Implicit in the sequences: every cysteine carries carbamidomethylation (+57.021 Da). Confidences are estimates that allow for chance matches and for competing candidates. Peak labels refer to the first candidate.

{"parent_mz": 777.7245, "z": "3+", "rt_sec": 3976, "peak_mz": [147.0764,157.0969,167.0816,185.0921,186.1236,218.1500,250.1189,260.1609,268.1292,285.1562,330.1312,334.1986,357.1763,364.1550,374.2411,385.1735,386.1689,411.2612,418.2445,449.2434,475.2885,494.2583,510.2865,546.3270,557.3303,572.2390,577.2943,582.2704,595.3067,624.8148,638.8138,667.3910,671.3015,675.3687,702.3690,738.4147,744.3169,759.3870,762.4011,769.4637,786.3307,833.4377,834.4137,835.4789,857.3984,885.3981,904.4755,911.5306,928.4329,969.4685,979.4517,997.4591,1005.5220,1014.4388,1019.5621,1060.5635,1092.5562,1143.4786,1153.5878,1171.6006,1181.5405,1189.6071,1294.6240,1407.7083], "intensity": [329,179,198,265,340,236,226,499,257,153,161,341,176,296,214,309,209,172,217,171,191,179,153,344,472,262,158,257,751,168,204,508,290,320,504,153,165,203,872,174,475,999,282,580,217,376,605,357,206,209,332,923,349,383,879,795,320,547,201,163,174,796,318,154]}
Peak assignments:
mz,ion
330.13,b3
334.20,y6^2+
418.24,y8^2+
510.29,y10^2+
667.39,y6
702.37,y14^2+
744.32,b8
835.48,y8
857.40,b9
928.43,b10
1019.56,y10
Potential peptides:
- AEEASGAQLAPGTEPSPAPLGQPR, 0.90
Modifications: none
Elemental formula: C99H159N29O36
Monoisotopic mass: 2330.1503 Da
Mass error: +0.6 ppm
Bond coverage: 7 of 23
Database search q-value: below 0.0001
Source protein: ESX-1 secretion-associated protein EspI (espI, P9WJC5)
Protein positions: 255-278
Observed mass: 2330.152 Da
Order not fixed by the main ion series: A1-E3, A4-Q8, P11-E14, P15-S16, P17-A18, P19-R24
Likely also present: AAGADADVDVEEPSTAASEATGVAK, 3+, precursor 778.03. Ions: y2 218.15, y4 374.24, b5 386.17, y5 475.29, y6 546.33, b8 671.30, y7 675.37, y8 762.40, b9 786.33, y9 833.44, b10 885.40, y10 904.48, y11 1005.52, b11 1014.44, y12 1092.56, b12 1143.48, y13 1189.61

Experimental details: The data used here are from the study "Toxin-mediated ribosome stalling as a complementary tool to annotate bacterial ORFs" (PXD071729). Species sampled: Mycobacterium tuberculosis H37Rv. The digesting enzyme was trypsin. The instrument was Orbitrap Eclipse.